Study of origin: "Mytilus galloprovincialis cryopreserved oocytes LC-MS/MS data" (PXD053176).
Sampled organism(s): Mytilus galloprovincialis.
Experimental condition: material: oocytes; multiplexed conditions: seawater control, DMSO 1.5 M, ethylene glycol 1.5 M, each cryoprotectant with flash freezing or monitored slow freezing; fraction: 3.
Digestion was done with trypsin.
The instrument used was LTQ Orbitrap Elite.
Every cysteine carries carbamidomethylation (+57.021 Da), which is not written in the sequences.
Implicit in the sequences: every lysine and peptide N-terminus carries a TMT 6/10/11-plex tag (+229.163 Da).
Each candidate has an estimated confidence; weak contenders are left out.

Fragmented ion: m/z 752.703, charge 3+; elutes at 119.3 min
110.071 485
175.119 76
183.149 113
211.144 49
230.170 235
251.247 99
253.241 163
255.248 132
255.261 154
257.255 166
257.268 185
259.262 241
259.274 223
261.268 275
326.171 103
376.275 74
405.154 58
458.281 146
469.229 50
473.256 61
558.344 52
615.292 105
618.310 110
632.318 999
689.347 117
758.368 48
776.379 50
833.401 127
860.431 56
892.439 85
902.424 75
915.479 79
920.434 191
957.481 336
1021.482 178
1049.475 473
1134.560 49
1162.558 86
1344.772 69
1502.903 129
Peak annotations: y1 +R 175.119 | y5 632.318 | y7 +LD 860.431 | y8 +P 957.481 | b2 +LD 458.281 | b3 +C 618.310 | b4 +A 689.347 | b5 +S 776.379 | b6 +G 833.401 | b7 +S 920.434 | b8 +E 1049.475 | b9 +I 1162.558 | y3-NH3 405.154 | y5-NH3 615.292 | b5-H2O 758.368 | b7-H2O 902.424 | a7 892.439 | a8 1021.482 | a9 1134.560 | internal PL-CO 183.149 | internal PL 211.144 | internal PLD 326.171 | immonium H 110.071 | cleaved tag 230.170
Top hit: LDCASGSEIHPLDPLSCR
Match probability: 0.99
Molecular formula: C91[13C]4H155N26[15N]O32S2; Share of listed intensity explained: 67%; Backbone bonds with an ion: 12 of 17; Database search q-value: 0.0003; Taxon: Mytilus galloprovincialis; Precursor neutral mass: 2255.087 Da